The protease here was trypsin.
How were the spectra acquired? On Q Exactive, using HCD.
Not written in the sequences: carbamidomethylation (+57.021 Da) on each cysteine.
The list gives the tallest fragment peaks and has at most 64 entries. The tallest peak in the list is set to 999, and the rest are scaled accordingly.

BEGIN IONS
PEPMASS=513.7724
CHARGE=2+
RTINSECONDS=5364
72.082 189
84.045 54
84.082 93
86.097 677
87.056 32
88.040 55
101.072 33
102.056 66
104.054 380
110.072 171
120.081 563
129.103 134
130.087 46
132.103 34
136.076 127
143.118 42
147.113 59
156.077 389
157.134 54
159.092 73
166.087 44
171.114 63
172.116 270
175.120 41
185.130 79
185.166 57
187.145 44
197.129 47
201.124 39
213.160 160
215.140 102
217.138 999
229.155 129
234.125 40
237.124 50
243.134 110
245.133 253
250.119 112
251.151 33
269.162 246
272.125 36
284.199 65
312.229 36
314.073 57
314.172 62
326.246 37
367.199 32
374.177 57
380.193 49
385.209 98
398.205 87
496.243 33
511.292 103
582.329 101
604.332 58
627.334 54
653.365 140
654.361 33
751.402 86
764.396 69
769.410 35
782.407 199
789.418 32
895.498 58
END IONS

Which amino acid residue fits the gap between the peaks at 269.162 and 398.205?
They sit 129.043 apart, and that matches glutamate (E) (residue mass 129.043).

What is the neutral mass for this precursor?
1025.530 Da, from (m/z − 1.00728) × 2.

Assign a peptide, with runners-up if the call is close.
#1 MLEAALELH [99%]

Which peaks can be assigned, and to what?
156.077 -> y1; 269.162 -> y2; 398.205 -> y3; 511.292 -> y4; 582.329 -> y5; 653.365 -> y6; 782.407 -> y7; 895.498 -> y8; 245.133 -> b2; 374.177 -> b3; 251.151 -> y2-H2O; 380.193 -> y3-H2O; 764.396 -> y7-H2O; 217.138 -> a2; 157.134 -> internal AL-CO; 185.130 -> internal AL; 215.140 -> internal LE-CO; 243.134 -> internal LE; 272.125 -> internal EAA; 314.172 -> internal LEA; 385.209 -> internal LEAA; 84.045 -> imm E-H2O; 86.097 -> imm L/I; 102.056 -> imm E; 104.054 -> imm M; 110.072 -> imm H

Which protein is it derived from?
Spectrin beta chain (NEMVEDRAFT_v1g165235, A7S1C0), residues 1780 to 1788.

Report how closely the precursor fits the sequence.
The error is +8.4 ppm, given a calculated m/z of 513.7681.

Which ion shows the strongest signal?
The peak at m/z 217.138 comes from a2, that is, the first 2 residues (ML), charge 1+, minus CO.

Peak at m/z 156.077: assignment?
The annotation at m/z 156.077 is y1, which stands for the last residue (H), charge 1+.